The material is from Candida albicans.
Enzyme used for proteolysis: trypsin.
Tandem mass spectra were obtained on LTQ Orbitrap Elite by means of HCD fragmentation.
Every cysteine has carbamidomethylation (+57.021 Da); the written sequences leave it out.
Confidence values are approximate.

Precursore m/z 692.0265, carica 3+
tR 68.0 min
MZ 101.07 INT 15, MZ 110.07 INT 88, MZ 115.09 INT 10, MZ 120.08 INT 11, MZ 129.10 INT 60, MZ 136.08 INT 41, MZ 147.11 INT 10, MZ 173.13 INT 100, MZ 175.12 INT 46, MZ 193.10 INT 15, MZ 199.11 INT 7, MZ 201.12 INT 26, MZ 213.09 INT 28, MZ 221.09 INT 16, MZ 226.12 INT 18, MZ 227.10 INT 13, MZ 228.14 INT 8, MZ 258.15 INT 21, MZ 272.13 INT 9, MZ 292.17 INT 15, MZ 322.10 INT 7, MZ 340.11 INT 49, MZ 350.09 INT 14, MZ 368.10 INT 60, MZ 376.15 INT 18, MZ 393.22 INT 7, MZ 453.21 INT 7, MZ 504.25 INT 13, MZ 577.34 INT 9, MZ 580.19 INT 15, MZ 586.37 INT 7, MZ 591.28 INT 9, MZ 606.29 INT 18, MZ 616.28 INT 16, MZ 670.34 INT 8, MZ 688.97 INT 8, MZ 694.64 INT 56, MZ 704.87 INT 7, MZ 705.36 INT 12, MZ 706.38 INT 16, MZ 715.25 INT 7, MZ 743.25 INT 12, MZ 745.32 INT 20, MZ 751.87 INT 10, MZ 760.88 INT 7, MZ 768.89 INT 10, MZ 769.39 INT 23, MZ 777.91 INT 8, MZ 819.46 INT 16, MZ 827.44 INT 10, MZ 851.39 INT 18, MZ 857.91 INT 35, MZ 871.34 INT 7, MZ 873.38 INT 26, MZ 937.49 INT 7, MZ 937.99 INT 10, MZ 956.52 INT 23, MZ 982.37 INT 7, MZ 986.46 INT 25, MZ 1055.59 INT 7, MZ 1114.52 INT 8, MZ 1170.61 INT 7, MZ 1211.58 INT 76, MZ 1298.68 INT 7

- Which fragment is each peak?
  [(175.12, "y1 +R"), (577.34, "y5"), (706.38, "y6 +E"), (819.46, "y7 +L"), (956.52, "y8 +H"), (1055.59, "y9 +V"), (1170.61, "y10 +D"), (1298.68, "y11 +Q"), (777.91, "y13++ +QQ"), (827.44, "y14++ +V"), (201.12, "b2 +SI"), (258.15, "b3 +G"), (704.87, "y12-H2O++"), (705.36, "y12-NH3++"), (768.89, "y13-H2O++"), (769.39, "y13-NH3++"), (173.13, "a2"), (101.07, "immonium Q"), (110.07, "immonium H"), (136.08, "immonium Y")]

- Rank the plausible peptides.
  SIGYVQQQDVHLETTTVR, near certain